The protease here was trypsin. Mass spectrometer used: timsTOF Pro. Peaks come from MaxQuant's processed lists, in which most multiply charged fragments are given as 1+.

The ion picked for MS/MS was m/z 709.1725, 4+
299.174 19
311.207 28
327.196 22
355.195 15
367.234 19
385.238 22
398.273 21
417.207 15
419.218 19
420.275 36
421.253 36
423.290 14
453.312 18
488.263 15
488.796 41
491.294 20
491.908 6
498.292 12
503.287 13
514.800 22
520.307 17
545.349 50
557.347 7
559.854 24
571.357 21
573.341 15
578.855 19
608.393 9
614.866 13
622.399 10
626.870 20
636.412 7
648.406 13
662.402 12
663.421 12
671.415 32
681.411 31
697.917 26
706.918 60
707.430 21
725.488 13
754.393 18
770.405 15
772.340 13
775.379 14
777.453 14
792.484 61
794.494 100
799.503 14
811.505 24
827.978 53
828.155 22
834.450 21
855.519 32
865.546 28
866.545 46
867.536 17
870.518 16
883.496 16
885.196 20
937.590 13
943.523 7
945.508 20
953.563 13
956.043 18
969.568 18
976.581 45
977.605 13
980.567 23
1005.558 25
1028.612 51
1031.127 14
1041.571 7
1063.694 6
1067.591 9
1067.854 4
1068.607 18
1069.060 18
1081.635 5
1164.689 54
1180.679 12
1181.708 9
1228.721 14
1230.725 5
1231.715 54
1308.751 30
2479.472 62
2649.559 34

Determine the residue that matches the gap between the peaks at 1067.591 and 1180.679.
The observed gap, 113.088, agrees with the residue mass of leucine or isoleucine (L/I), 113.084.

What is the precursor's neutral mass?
2832.661 Da, obtained as 4 × (m/z − 1.00728).

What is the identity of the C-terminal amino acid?
Arginine, written R.

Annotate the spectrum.
681.41,y6
865.55,y8 +AL
1028.61,y9 +Y
514.80,y9^2+
571.36,y10^2+ +L
1228.72,y11 +S
614.87,y11^2+
671.42,y12^2+ +L
706.92,y13^2+ +A
2479.47,y23
2649.56,y25 +GL
355.20,b4
794.49,b8
1067.59,b10 +LC[Carbamidomethyl]
1180.68,b11 +L
1308.75,b13 +AG
662.40,y12-18^2+
697.92,y13-18^2+
1181.71,y22-18^2+
1231.72,y23-17^2+
777.45,b8-17
1068.61,b21-17^2+
367.23,internal PGLV

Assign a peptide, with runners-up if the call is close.
1) SPGLVRLALC[Carbamidomethyl]LAGLALSLYALHVKAAR 0.98

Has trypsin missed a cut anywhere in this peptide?
2 skipped, after R6 and K24.